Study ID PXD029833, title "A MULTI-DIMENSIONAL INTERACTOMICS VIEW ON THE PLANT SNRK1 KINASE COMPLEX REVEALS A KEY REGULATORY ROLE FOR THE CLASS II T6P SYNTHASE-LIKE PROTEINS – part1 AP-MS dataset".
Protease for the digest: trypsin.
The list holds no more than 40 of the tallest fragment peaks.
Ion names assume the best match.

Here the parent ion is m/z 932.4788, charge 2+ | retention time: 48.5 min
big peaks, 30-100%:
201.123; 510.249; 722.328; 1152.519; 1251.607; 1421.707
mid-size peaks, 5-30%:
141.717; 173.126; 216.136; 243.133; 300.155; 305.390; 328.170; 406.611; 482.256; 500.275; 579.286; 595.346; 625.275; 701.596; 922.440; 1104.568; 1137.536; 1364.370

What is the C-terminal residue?
R, arginine.

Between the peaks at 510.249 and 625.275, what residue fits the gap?
The gap is 115.026, which matches asparagine (N) with deamidation, residue mass 115.027.

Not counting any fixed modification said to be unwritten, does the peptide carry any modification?
Yes, it has deamidation on N13.

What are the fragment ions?
510.249 y(4), 625.275 y(5), 722.328 y(6), 922.440 y(8), 1251.607 y(11), 1421.707 y(13), 201.123 b(2), 500.275 b(5), 482.256 b(5)-H2O, 595.346 b(6)-H2O, 173.126 a(2), 243.133 int IE, 300.155 int IEG

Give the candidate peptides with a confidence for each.
1. TVIEGLVTESLPN(deam)GMFR, probability 99%

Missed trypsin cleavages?
The peptide contains none.